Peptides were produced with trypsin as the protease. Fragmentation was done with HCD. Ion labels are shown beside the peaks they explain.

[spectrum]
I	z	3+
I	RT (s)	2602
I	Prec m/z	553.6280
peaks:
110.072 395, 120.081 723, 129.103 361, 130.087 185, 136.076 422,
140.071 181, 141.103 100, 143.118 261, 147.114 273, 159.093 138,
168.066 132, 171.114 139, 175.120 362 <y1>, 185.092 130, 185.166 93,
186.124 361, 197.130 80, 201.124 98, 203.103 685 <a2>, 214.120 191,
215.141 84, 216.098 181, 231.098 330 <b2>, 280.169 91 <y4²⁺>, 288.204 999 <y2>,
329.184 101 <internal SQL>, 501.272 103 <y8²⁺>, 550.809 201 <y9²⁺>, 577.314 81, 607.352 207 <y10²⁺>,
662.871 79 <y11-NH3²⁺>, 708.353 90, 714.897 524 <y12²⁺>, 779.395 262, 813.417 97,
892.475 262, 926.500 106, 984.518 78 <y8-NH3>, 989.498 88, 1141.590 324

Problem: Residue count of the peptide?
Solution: A total of 14 residues.

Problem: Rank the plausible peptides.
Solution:
1) TESQLVEVVDRDLR - 99%

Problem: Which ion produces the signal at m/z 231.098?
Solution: m/z 231.098 corresponds to b2, i.e. the first 2 residues (TE), charge 1+.

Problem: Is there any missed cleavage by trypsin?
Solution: Missed cleavage count: 1; located after R11.

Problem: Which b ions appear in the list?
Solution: b2.